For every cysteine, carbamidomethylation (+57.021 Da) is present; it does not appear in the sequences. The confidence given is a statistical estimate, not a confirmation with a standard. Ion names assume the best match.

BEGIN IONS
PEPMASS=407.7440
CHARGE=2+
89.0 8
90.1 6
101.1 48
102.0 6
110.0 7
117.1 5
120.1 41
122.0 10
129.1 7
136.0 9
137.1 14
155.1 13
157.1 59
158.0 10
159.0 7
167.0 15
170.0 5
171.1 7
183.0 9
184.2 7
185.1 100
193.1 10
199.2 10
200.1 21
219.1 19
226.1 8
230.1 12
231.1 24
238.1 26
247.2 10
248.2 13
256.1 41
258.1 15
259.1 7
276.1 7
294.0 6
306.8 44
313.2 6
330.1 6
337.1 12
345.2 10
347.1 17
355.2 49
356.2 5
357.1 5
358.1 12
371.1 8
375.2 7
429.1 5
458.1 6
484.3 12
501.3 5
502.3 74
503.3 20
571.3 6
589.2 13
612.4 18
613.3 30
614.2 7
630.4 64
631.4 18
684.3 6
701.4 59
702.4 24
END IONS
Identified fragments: immonium F at 120.1, a2 at 157.1, b2-H2O or y1-H2O at 167.0, y1 or b2 at 185.1, y2-H2O at 238.1, y2 at 256.1, b3 at 313.2, y3-H2O at 337.1, y3 at 355.2, y3 isotope at 356.2, y4 at 502.3, y4 isotope at 503.3, b6-NH3 or y5-NH3 at 613.3, y5 at 630.4, y5 isotope at 631.4, y6-NH3 at 684.3, y6 at 701.4, y6 isotope at 702.4
Sequence: LAQFVAR[+10.0083]
How sure: confident
Also possible: n/a
Formula: C31[13C]6H61N7[15N]4O9 | Share of listed intensity explained: 55% | Backbone bonds with an ion: 5 of 6 | Precursor neutral mass: 813.473 Da | Order not shown by the fragments: A6-R7

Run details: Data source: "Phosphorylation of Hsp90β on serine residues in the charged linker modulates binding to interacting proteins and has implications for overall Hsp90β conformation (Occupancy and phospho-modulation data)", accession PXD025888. The biological source of the sample is Homo sapiens. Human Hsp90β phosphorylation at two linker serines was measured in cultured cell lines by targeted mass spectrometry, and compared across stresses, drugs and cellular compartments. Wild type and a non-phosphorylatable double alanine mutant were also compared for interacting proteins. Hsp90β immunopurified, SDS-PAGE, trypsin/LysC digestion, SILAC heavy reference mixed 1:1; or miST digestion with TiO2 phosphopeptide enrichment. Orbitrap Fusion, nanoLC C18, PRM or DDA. Data acquired on Orbitrap Fusion. Expect fragment mass errors of up to 0.5 m/z.